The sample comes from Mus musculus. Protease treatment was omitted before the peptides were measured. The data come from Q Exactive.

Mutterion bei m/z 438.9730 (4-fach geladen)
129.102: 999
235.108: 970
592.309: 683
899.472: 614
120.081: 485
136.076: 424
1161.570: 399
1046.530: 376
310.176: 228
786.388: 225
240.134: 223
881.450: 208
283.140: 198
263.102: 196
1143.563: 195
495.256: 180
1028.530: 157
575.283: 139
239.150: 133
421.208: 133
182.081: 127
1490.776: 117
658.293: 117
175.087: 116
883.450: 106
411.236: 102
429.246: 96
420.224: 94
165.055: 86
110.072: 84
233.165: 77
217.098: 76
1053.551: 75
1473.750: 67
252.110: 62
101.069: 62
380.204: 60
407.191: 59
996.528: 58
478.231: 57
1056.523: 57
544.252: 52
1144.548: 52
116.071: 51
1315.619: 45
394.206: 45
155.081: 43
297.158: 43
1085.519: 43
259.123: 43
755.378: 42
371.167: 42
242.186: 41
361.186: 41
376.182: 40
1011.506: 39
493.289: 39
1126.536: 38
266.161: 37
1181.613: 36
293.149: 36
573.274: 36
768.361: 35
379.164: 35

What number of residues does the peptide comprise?
14 amino acid residues.

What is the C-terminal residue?
Tyrosine (Y)

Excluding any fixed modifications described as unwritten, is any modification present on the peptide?
The answer is no.

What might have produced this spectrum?
1. DFLKNHKYDPGQKY, probability 0.99

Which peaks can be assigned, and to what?
110.072: imm. H
120.081: imm. F
136.076: imm. Y
155.081: int. PG
182.081: y1+
235.108: a2+
242.186: int. LK
252.110: int. NH
263.102: b2+
266.161: int. HK
283.140: int. PGQ
293.149: y2-NH3+
310.176: y2+
376.182: b3+
380.204: int. KNH
407.191: int. KYD
411.236: int. PGQK
420.224: y3-H2O+
421.208: y3-NH3+
478.231: y4-NH3+
493.289: int. LKNH
495.256: y4+
544.252: int. HKYD
575.283: y5-NH3+
592.309: y5+
755.378: b6+
1028.530: b8-H2O+
1046.530: b8+
1143.563: b9-H2O+
1144.548: b9-NH3+
1161.570: b9+
1473.750: y12-NH3+
1490.776: y12+

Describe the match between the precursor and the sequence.
m/z (calc) = 438.9731; error = -0.1 ppm.

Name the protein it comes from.
Gastricsin (Pgc, Q9D7R7), residues 41 to 54.